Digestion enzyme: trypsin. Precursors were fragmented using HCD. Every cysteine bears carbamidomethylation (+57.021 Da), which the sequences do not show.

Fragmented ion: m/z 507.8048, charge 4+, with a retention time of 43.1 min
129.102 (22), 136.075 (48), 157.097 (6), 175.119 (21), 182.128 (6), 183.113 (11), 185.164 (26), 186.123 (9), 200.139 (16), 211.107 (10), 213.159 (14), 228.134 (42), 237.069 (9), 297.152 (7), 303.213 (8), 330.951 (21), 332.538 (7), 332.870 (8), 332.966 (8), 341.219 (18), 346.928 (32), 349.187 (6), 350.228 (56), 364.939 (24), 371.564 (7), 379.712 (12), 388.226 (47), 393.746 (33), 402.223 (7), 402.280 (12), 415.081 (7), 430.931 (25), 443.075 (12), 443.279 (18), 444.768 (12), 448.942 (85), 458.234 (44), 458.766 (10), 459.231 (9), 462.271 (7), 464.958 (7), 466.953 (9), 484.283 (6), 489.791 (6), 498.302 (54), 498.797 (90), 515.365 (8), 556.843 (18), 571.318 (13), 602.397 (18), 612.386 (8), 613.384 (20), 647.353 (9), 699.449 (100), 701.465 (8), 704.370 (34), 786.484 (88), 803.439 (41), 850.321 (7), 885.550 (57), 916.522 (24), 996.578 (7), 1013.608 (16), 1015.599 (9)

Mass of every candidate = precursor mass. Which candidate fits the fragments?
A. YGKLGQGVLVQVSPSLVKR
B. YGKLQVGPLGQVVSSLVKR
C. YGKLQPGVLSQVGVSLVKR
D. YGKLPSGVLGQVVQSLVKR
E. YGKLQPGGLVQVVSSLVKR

Option A: YGKLGQGVLVQVSPSLVKR.

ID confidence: 99%
Annotated peaks: internal-GV-CO at 129.102; imm Y at 136.075; internal-GV at 157.097; y1 at 175.119; internal-VL-CO at 185.164; internal-GK at 186.123; internal-VQ-CO at 200.139; internal-VL at 213.159; internal-VQ at 228.134; y2 at 303.213; internal-LVQ at 341.219; b3 at 349.187; y6^2 at 350.228; y10^3 at 371.564; y7^2 at 393.746; b8^2 at 402.223; y3 at 402.280; y8^2 at 443.279; b9^2 at 458.766; b4 at 462.271; y9-H2O^2 at 498.302; y9-NH3^2 at 498.797; y4 at 515.365; y10^2 at 556.843; y5 at 602.397; y11^2 at 613.384; b6 at 647.353; y6 at 699.449; b7 at 704.370; y7 at 786.484; b8 at 803.439; y8 at 885.550; b9 at 916.522; y9-NH3 at 996.578; y9 at 1013.608; b10 at 1015.599